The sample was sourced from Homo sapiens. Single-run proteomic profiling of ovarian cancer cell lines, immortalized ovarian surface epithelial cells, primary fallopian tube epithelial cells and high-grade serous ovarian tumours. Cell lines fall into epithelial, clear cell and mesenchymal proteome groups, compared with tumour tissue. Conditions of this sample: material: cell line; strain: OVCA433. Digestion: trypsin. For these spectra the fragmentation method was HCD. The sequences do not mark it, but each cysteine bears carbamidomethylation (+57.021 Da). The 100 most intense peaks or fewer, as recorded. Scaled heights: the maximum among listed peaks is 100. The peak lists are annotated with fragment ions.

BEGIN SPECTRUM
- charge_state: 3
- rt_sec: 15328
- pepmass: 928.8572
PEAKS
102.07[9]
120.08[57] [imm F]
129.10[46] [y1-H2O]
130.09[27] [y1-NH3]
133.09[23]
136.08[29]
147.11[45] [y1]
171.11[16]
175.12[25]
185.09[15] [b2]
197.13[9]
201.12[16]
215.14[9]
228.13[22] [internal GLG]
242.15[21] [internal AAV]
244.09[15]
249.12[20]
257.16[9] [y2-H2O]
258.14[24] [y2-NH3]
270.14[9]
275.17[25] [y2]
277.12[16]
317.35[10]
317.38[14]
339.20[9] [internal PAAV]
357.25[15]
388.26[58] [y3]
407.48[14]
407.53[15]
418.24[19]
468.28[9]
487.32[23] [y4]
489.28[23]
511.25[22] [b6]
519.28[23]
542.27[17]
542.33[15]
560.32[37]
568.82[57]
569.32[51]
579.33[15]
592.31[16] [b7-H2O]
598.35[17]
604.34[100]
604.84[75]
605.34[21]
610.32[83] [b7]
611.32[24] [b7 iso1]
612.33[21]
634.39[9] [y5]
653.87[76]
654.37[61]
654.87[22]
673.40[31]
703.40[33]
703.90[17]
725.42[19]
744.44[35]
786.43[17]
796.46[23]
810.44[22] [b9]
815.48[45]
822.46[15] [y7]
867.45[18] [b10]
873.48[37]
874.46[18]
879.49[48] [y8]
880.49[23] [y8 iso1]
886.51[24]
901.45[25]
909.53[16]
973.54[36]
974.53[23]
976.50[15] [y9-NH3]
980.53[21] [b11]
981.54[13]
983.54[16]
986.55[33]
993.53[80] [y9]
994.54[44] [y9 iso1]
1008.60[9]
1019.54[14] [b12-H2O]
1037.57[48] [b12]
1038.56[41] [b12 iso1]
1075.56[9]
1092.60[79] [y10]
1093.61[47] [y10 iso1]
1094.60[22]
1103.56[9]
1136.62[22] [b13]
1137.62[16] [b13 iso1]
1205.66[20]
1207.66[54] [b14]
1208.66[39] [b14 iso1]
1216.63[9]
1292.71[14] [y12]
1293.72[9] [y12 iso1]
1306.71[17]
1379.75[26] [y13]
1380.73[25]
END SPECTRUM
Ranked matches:
1. SPSPAAVSLGLGVAVVSSLVNGSTFVLQK - 99%
Formula: C125H210N32O39; Calculated monoisotopic mass: 2783.5433 Da; Explained intensity: 45%; Cleavages seen: 20 of 28; Species: Homo sapiens; Stretches of unproven order: S1-P2, S3-A6, S8-L9, S18-L19, S23-T24